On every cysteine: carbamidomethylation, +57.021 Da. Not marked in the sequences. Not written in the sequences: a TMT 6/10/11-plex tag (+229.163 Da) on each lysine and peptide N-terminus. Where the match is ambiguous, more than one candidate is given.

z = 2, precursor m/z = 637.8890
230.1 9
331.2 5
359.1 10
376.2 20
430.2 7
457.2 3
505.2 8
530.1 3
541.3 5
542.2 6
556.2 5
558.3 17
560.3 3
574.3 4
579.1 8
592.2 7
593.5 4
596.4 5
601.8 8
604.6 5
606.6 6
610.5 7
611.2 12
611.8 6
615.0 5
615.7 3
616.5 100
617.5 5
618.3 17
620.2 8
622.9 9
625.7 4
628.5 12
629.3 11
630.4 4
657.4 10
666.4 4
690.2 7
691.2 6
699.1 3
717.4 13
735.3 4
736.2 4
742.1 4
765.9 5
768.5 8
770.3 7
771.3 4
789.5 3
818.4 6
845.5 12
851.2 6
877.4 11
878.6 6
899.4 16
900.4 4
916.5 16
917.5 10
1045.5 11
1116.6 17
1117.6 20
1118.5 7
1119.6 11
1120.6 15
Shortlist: {"EAQVLEK": 0.99}
Modified residues: only the fixed ones; Elemental formula: C51[13C]8H101N11[15N]2O17; Theoretical neutral mass: 1273.7647 Da; Intensity explained: 28%; Bond coverage: 6 of 6; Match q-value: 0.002; Source protein: Rhotekin (Rtkn, Q8C6B2); Location: 94-100; Precursor neutral mass: 1273.763 Da
Fragment matches:
- 331.2: a1
- 376.2: y1
- 430.2: b2
- 505.2: y2
- 541.3: b3-NH3
- 558.3: b3
- 618.3: y3
- 657.4: b4
- 717.4: y4
- 770.3: b5
- 771.3: b5 iso1
- 845.5: y5
- 899.4: b6
- 900.4: b6 iso1
- 916.5: y6
- 917.5: y6 iso1

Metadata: Organism: Mus musculus. The protease here was trypsin. The peptide ions were fragmented by CID; the mass spectrometer was Orbitrap Fusion Lumos. Fragment tolerance: 0.5 m/z.